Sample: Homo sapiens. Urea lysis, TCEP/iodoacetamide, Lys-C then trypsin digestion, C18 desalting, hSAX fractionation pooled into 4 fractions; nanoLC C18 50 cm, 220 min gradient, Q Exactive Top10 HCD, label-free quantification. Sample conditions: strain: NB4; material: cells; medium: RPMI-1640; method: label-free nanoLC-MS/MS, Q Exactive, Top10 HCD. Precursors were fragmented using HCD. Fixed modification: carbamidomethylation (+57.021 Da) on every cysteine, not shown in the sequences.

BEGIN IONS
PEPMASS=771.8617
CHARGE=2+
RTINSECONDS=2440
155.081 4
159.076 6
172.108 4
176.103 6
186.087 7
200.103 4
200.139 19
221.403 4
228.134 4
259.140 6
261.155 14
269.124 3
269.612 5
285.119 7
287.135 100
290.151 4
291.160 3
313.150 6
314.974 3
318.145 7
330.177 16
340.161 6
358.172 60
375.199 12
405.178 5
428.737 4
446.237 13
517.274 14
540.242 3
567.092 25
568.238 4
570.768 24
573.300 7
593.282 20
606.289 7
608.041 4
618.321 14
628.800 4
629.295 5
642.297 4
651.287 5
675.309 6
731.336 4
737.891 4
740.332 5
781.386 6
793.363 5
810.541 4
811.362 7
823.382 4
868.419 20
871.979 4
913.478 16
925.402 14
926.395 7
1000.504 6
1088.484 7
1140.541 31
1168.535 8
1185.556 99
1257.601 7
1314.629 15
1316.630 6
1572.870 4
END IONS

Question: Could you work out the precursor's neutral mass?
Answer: Computed: 1541.709 Da. Method: (m/z − 1.00728) × 2.

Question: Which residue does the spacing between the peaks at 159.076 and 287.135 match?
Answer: Gap: 128.059 | Match: glutamine (Q) | Residue mass: 128.059

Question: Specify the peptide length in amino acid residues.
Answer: Number of residues: 15.

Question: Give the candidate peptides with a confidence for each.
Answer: TGQAPGYSYTAANKN (secure)

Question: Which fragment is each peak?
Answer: int PG 155.081; b2 159.076; int QA-CO 172.108; int GQ 186.087; int QA 200.103; a3 259.140; y2 261.155; b3-H2O 269.124; b3 287.135; int PGY 318.145; a4 330.177; b4-H2O 340.161; b4 358.172; y3 375.199; int PGYS 405.178; y4 446.237; y5 517.274; int PGYSY 568.238; y11++ 593.282; y6 618.321; y12++ 628.800; b7 675.309; y7 781.386; y8 868.419; b9 925.402; a12 1140.541; b12 1168.535; y11 1185.556

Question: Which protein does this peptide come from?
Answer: Cytochrome c (CYCS, P99999), residues 41 to 55.

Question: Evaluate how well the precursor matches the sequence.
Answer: Using the theoretical m/z of 771.8628, one obtains an error of -1.4 ppm.